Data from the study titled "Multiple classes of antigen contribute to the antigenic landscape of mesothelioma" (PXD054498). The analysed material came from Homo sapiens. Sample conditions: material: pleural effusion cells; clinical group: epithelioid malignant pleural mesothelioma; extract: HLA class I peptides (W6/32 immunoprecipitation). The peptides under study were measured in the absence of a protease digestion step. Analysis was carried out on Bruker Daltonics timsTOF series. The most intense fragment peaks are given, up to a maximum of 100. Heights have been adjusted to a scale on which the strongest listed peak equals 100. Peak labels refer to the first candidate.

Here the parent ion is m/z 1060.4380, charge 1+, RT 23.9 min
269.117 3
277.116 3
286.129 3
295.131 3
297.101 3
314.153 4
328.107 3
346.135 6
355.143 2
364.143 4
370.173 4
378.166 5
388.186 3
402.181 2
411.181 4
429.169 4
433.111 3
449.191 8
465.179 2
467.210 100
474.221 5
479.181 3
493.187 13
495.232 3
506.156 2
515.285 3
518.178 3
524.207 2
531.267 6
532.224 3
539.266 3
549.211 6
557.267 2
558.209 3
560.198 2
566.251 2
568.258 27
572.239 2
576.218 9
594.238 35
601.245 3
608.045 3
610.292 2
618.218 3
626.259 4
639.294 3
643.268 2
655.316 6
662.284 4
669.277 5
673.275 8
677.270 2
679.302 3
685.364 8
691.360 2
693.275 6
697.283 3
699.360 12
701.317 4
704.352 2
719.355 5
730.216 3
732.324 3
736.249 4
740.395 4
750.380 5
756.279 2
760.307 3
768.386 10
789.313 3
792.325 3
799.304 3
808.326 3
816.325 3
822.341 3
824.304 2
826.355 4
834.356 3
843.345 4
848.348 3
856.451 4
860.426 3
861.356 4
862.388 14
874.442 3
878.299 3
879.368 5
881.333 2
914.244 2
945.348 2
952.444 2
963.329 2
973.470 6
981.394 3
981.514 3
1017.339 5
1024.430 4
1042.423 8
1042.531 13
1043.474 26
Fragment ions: 269.117 (y2); 370.173 (y3); 467.210 (y4); 568.258 (y5); 697.283 (y6); 364.143 (b3); 493.187 (b4); 594.238 (b5); 792.325 (b7); 879.368 (b8); 449.191 (y4-H2O); 679.302 (y6-H2O); 826.355 (y7-H2O); 576.218 (b5-H2O); 673.275 (b6-H2O); 861.356 (b8-H2O); 1042.423 (precursor-H2O); 277.116 (internal FE); 378.166 (internal TFE)
Best match: DTFETPTSY [0.99]
PTMs: none
Monoisotopic mass: 1059.4397 Da
Error: -8.4 ppm
Matched intensity: 43%
Cleavages seen: 6 of 8
From protein: Triple functional domain protein (TRIO, O75962)
Position in protein: 2857-2865
Protein's organism: Homo sapiens
Precursor neutral mass: 1059.431 Da
Residues whose order the peaks leave open: D1-F3